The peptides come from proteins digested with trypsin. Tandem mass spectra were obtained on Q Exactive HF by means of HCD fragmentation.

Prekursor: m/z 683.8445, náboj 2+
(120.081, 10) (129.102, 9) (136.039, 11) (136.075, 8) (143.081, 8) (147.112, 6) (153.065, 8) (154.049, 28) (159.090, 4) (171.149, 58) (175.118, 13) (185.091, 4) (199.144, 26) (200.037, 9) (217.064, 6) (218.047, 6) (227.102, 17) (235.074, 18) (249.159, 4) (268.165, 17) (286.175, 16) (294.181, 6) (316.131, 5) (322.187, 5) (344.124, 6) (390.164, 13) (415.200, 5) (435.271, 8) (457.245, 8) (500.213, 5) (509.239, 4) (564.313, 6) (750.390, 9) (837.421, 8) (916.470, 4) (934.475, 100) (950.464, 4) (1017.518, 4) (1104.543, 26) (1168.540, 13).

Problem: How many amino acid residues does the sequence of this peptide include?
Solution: It has 11 residues.

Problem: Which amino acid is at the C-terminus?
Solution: Arginine (R)

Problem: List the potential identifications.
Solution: VVSM(ox)PSWELFR
Confidence: near certain

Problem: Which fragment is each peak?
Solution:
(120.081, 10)[imm F] (129.102, 9)[?] (136.039, 11)[?] (136.075, 8)[?] (143.081, 8)[?] (147.112, 6)[?] (153.065, 8)[?] (154.049, 28)[?] (159.090, 4)[imm W] (171.149, 58)[a2] (175.118, 13)[y1] (185.091, 4)[PS internal] (199.144, 26)[b2] (200.037, 9)[?] (217.064, 6)[SM(ox)-H2O internal] (218.047, 6)[?] (227.102, 17)[?] (235.074, 18)[SM(ox) internal] (249.159, 4)[?] (268.165, 17)[b3-H2O] (286.175, 16)[b3] (294.181, 6)[?] (316.131, 5)[WE internal] (322.187, 5)[y2] (344.124, 6)[?] (390.164, 13)[?] (415.200, 5)[b4-H2O] (435.271, 8)[y3] (457.245, 8)[?] (500.213, 5)[PSWE internal] (509.239, 4)[?] (564.313, 6)[y4] (750.390, 9)[y5] (837.421, 8)[y6] (916.470, 4)[y7-H2O] (934.475, 100)[y7] (950.464, 4)[?] (1017.518, 4)[y8-CH4SO] (1104.543, 26)[y9-CH4SO] (1168.540, 13)[y9].